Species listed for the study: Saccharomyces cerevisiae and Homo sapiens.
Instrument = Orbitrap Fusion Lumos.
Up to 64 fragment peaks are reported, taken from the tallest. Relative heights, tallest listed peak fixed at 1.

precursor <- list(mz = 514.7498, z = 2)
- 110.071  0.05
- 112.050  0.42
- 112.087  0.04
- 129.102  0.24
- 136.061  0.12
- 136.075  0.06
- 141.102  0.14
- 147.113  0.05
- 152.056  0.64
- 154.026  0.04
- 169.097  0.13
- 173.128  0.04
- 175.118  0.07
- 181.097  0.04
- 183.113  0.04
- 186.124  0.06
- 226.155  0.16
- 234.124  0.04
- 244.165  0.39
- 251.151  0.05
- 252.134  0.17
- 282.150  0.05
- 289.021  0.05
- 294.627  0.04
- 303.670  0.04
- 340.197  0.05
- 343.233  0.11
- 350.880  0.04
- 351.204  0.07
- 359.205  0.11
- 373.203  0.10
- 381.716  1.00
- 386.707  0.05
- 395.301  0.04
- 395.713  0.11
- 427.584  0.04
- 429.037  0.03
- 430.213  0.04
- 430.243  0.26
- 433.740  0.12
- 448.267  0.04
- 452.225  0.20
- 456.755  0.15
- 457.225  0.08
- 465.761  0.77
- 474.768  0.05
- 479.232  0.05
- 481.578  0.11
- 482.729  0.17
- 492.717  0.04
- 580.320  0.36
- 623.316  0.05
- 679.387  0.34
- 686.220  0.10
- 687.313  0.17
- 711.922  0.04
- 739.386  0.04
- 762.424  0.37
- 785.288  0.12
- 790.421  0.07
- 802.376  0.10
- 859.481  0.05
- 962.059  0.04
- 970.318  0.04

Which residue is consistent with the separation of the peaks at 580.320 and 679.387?
Observed difference: 99.067. Matching residue: valine (V). Residue mass: 99.068.

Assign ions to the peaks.
175.118 = y1 +R | 452.225 = y3 +YN | 580.320 = y4 +K | 679.387 = y5 +V | 340.197 = y5^2 | 479.232 = y7^2 +PT(+79.97) | 169.097 = b2 +AP | 282.150 = y4-17^2 | 762.424 = y6-98 | 381.716 = y6-98^2 | 859.481 = y7-98 | 430.243 = y7-98^2 | 252.134 = b3-98 | 351.204 = b4-98 | 141.102 = a2 | 465.761 = precursor-98^2 | 112.087 = imm R-17 | 136.075 = imm Y

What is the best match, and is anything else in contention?
APT(+79.97)VKYNR [0.99]